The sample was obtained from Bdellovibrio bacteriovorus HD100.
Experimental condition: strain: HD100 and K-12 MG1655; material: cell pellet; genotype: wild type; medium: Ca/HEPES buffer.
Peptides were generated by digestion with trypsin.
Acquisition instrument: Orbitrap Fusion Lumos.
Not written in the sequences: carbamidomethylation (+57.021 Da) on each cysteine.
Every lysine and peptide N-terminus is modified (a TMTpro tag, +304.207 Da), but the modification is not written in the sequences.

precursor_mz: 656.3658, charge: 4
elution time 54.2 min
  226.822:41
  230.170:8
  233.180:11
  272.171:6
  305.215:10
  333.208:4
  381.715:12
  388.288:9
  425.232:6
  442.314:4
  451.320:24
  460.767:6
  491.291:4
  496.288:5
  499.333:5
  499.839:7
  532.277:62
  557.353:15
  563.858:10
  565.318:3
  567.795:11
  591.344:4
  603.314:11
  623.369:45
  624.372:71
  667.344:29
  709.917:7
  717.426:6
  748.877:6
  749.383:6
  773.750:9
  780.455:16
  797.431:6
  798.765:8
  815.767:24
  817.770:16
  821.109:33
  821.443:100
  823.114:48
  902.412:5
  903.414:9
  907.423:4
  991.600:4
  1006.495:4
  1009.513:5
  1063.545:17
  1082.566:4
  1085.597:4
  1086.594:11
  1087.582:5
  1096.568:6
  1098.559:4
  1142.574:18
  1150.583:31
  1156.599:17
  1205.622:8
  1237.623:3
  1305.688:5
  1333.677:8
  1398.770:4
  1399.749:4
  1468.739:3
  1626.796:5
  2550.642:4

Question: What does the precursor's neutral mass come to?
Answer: Result 2621.434 Da; calc: (m/z − 1.00728) × 4.

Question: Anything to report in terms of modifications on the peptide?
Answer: Modifications to report: none.

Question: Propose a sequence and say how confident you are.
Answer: WRDSVDAAQYENKK
Reliability: confident

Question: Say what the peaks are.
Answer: cleaved tag 305.215, b3^2 381.715, b4^2 425.232, y2^2 442.314, y1 451.320, b1 491.291, y3^2 499.333, b6^2 532.277, y4^2 563.858, b7^2 567.795, b8^2 603.314, b9^2 667.344, b10^2 748.877, b10^2 M+1 749.383, y8^2 780.455, b6 1063.545, b8 1205.622, a9 1305.688, b9 1333.677

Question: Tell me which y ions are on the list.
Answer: y1, y2, y3, y4 and y8.